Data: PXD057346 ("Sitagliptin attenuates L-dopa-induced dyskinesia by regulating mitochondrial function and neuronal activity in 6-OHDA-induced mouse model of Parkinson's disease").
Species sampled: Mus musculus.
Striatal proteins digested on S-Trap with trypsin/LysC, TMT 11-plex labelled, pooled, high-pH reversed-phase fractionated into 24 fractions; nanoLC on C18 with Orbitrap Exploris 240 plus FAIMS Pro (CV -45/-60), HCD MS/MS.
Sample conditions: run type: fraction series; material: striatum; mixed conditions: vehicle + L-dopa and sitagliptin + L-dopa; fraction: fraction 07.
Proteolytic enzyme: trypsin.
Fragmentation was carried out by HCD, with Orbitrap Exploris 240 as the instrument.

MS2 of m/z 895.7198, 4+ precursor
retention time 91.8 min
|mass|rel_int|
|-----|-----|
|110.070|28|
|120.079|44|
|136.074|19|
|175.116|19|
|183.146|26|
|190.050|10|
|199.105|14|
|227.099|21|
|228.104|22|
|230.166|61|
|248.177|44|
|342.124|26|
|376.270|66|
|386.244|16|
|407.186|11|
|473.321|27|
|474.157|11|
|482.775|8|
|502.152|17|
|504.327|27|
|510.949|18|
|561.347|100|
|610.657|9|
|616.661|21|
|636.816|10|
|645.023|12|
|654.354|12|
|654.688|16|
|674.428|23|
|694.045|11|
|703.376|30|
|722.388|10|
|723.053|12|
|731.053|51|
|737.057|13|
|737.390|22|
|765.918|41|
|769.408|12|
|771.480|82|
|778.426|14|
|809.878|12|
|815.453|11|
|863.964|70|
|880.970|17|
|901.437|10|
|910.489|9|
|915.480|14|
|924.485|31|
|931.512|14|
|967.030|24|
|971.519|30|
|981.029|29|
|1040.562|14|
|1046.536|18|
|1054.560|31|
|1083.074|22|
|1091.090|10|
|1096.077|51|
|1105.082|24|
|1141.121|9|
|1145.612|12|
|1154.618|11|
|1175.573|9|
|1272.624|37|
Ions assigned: y3 = 561.347, y5 = 771.480, y1 = 376.270, whole tag = 230.166, b15-H2O++ = 1096.077, F immonium = 120.079, b9++ = 765.918, y9 = 1272.624, b14++ = 1054.560, b12++ = 924.485, b6 = 971.519, b14+++ = 703.376, b13++ = 981.029, y2 = 504.327, PED internal = 342.124, b15++ = 1105.082, y4 = 674.428, b15+++ isotope = 737.390, PE internal = 227.099, b12+++ = 616.661, b9+++ = 510.949, y7 = 1046.536, b11++ = 880.970, PEDC[+57.0215] internal = 502.152, y5++ = 386.244, b13+++ isotope = 654.688, y6 = 931.512, b12-H2O++ = 915.480, PE-CO internal = 199.105, b15+++ = 737.057, b16-H2O++ = 1145.612, b13+++ = 654.354, b10++ = 815.453, b16++ = 1154.618, y9++ = 636.816, y8 = 1175.573
Possible peptides:
1. [+229.1629]-VLREEDSK[+229.1629]DVMSLFTVPEDC[+57.0215]PIGQK[+229.1629] 99%
PTMs: a TMT 6/10/11-plex tag on the N-terminus, a TMT 6/10/11-plex tag on K8, carbamidomethylation on C20 and a TMT 6/10/11-plex tag on K25 | Precursor error: -12.1 ppm | Matched intensity: 66% | Protein: AMP deaminase 3 (Ampd3, O08739) | Position in protein: 28-52 | Taxon: Mus musculus | Order not shown by the fragments: V1-D6, S7-D9